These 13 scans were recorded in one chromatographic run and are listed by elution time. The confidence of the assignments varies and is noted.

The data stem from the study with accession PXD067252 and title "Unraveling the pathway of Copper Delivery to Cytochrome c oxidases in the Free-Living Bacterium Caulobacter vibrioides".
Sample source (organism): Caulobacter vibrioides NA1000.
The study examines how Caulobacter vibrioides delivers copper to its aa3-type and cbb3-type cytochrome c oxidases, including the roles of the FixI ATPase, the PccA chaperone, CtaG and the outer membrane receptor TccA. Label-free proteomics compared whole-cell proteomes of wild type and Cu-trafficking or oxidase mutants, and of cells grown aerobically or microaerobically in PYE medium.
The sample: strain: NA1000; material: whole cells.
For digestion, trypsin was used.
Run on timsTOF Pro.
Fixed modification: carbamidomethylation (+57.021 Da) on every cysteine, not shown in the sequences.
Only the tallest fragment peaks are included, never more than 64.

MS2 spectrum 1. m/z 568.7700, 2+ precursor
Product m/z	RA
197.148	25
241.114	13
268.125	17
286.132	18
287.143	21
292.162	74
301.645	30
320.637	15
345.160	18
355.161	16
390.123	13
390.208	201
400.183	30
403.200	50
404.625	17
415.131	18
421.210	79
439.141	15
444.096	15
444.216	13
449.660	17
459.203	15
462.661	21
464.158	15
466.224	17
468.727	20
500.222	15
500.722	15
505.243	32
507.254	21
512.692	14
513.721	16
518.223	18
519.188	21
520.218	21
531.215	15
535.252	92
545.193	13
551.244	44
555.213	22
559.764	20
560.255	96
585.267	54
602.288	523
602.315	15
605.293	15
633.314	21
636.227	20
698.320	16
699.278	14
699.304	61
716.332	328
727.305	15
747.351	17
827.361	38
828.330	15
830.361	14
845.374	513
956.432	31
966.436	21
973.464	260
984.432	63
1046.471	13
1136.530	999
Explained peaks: none
Top candidate: unassigned

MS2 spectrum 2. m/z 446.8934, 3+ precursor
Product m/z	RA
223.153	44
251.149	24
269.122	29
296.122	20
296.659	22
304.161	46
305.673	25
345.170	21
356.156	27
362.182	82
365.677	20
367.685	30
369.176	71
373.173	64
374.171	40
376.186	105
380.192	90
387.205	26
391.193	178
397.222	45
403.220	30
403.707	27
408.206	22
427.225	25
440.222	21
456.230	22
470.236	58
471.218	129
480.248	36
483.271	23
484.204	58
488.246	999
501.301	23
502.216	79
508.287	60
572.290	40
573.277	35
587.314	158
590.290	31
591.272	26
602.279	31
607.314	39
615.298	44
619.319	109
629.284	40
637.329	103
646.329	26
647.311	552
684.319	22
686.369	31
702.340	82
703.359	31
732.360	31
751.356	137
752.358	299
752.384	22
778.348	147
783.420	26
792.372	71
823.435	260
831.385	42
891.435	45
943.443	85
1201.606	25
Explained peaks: none
Top candidate: no peptide assigned
Seems to contain ions of: HIQKEDVPSER, 3+, precursor 446.56. Ions: 251.15 (b2), 304.16 (y2), 391.19 (y3), 488.25 (y4), 587.31 (y5), 702.34 (y6), 831.39 (y7)

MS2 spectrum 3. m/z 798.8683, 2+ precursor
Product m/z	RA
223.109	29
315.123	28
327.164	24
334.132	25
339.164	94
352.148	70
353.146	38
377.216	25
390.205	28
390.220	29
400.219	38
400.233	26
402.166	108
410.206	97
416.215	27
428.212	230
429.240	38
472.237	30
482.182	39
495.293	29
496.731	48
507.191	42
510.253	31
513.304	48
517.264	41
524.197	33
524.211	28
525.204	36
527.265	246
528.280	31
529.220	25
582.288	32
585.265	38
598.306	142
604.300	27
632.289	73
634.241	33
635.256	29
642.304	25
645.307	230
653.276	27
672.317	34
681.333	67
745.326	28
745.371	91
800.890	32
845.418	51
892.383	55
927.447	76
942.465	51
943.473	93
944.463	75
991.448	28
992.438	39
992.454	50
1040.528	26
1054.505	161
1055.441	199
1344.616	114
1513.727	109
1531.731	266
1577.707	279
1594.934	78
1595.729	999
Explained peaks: none
Top candidate: no confident match

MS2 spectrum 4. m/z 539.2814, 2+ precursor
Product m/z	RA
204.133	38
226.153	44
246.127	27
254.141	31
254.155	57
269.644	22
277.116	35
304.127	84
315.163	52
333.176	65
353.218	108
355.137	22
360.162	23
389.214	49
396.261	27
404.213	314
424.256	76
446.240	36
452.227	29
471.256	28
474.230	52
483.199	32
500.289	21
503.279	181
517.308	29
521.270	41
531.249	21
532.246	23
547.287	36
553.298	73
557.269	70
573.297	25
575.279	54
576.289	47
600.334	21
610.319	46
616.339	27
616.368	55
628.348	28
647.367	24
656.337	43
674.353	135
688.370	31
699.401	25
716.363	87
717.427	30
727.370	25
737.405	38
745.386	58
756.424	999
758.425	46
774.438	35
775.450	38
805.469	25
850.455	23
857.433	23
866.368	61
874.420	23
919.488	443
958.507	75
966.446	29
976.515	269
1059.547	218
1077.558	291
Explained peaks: none
Top candidate: no peptide assigned

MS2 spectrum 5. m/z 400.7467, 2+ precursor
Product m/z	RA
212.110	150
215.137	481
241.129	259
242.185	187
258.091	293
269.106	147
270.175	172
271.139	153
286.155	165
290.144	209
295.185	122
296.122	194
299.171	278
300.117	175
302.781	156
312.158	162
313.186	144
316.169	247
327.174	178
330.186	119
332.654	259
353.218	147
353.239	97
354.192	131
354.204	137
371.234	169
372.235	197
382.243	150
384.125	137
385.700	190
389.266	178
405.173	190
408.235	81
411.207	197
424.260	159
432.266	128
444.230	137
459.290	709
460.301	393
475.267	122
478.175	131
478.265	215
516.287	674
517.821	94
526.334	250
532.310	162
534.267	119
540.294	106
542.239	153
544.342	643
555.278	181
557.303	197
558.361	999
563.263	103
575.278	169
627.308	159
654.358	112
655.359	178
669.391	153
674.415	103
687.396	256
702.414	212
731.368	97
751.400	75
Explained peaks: none
Top candidate: no confident match

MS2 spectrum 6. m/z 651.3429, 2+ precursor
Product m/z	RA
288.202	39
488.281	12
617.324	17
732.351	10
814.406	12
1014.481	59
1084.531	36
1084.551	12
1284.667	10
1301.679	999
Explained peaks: 288.20 (y2 +IR), 488.28 (y4 +EA), 617.32 (y5 +E), 814.41 (b7), 1014.48 (b9 +EA), 1084.53 (y9-H2O), 1301.68 (p)
Top candidate: KAEREAEEAIR - fairly confident
Explained intensity: 97%
Order not shown by the fragments: K1-A6, E8-A9, I10-R11

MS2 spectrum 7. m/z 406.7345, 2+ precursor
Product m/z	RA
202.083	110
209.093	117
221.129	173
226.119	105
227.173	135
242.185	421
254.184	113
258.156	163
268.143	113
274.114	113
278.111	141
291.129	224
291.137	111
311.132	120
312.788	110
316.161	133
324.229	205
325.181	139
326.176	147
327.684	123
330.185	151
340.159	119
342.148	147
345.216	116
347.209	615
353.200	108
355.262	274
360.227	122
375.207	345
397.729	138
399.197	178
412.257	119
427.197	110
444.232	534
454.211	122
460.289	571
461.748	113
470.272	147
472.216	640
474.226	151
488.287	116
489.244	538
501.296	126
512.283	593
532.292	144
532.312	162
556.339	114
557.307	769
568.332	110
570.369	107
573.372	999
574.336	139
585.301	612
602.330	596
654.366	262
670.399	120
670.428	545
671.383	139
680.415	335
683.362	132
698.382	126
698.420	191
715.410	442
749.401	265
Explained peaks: none
Top candidate: no confident match

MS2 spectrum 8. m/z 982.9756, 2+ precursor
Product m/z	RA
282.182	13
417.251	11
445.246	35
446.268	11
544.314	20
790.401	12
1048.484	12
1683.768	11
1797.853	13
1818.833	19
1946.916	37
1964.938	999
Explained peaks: none
Top candidate: no confident match

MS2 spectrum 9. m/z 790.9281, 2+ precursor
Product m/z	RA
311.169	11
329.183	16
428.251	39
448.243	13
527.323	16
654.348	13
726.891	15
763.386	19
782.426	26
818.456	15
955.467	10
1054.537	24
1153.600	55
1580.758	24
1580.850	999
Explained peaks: none
Top candidate: not identified

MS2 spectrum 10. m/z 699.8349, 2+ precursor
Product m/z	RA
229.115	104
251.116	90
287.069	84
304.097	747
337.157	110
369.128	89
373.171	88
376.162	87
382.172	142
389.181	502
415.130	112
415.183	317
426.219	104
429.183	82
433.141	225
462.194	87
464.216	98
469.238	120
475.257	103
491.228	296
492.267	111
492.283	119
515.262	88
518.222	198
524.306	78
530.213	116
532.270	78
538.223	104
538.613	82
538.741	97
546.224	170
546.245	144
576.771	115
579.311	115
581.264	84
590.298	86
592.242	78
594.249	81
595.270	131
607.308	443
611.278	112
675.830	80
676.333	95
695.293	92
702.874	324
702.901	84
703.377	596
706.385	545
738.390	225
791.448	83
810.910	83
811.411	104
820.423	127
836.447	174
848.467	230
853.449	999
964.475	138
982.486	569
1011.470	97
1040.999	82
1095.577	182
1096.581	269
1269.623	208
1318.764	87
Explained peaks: none
Top candidate: unassigned

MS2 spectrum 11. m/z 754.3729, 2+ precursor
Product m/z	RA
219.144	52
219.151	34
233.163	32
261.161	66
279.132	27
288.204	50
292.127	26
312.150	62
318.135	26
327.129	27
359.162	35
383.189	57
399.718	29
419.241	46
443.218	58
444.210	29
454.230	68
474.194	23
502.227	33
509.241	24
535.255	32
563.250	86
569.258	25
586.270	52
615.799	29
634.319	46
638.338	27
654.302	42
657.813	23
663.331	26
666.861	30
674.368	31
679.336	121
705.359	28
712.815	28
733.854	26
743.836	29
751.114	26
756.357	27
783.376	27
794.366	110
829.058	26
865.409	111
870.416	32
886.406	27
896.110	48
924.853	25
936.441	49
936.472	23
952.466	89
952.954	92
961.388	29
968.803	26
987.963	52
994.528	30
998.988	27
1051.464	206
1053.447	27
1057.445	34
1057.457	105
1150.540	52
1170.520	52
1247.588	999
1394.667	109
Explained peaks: none
Top candidate: unassigned

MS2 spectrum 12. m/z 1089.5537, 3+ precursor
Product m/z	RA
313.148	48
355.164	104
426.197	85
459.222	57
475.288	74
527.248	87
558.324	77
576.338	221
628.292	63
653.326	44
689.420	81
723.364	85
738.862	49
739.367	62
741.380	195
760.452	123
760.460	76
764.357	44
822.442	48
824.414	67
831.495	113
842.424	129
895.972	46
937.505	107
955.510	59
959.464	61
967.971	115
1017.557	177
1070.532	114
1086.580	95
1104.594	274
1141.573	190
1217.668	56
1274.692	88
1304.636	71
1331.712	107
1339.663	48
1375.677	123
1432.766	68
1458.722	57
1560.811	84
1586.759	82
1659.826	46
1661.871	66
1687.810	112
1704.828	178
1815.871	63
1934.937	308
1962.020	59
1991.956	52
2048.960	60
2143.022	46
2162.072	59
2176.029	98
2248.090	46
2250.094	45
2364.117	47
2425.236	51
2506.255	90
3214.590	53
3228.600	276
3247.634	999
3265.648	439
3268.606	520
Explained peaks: none
Top candidate: no reliable match
Seems to contain ions of: APDAATTLTLDAYATQTQTGGLSDAAALTNTLK, 3+, precursor 1089.22. Ions: 355.16 (b4), 426.20 (b5), 475.29 (y4), 527.25 (b6), 576.34 (y5), 628.29 (b7), 689.42 (y6), 741.38 (b8), 760.46 (y7), 831.50 (y8), 842.42 (b9), 955.51 (b10), 1017.56 (y10), 1070.53 (b11), 1104.59 (y11), 1141.57 (b12), 1217.67 (y12), 1274.69 (y13), 1304.64 (b13), 1331.71 (y14), 1375.68 (b14), 1432.77 (y15), 1661.87 (y17), 1934.94 (b19), 1962.02 (y20), 1991.96 (b20), 2162.07 (b22), 2364.12 (b24)

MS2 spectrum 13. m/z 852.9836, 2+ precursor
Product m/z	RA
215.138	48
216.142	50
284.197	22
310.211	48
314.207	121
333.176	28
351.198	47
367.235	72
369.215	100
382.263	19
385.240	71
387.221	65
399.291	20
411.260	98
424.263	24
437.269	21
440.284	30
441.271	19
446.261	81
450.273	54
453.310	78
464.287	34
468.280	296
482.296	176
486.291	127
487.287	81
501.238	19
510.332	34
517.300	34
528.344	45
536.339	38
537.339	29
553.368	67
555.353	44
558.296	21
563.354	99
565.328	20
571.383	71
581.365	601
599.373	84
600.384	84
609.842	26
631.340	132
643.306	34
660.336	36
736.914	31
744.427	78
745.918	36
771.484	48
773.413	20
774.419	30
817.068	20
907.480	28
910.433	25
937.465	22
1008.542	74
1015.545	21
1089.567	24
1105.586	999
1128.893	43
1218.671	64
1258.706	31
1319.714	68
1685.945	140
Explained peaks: none
Top candidate: unknown
Seems to contain ions of: TLVATLPTYLNALEGK, 2+, precursor 852.48. Ions: 215.14 (b2), 314.21 (b3), 333.18 (y3), 446.26 (y4), 486.29 (b5), 517.30 (y5), 599.37 (b6), 631.34 (y6), 744.43 (y7), 1008.54 (y9), 1105.59 (y10), 1218.67 (y11), 1258.71 (b12), 1319.71 (y12)